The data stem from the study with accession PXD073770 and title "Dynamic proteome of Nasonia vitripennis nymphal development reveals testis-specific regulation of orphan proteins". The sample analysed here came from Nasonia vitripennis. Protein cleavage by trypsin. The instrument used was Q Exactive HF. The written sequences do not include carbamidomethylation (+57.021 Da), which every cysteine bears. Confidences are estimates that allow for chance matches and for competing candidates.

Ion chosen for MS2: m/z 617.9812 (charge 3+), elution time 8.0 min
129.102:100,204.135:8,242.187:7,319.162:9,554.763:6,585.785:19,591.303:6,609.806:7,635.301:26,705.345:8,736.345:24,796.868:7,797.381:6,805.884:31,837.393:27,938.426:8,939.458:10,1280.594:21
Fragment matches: y1-H2O = 129.102, y16++ = 805.884, y8 = 837.393, y6 = 635.301, y7 = 736.345, y13 = 1280.594, y3 = 319.162, y9 = 938.426, y2 = 204.135, y16-H2O++ = 796.868, b2 = 242.187, y16-NH3++ = 797.381
Peptide matches:
* LKSDKPSSATTTSTQDGK (highly likely, 90%)
Modified residues: none
Monoisotopic mass: 1850.9222 Da
Precursor error: -0.2 ppm
Intensity explained: 83%
Backbone bonds with an ion: 8 of 17
Neutral mass: 1850.922 Da
Order taken from the database: L1-K2, S3-K5, P6-A9, S13-Q15, G17-K18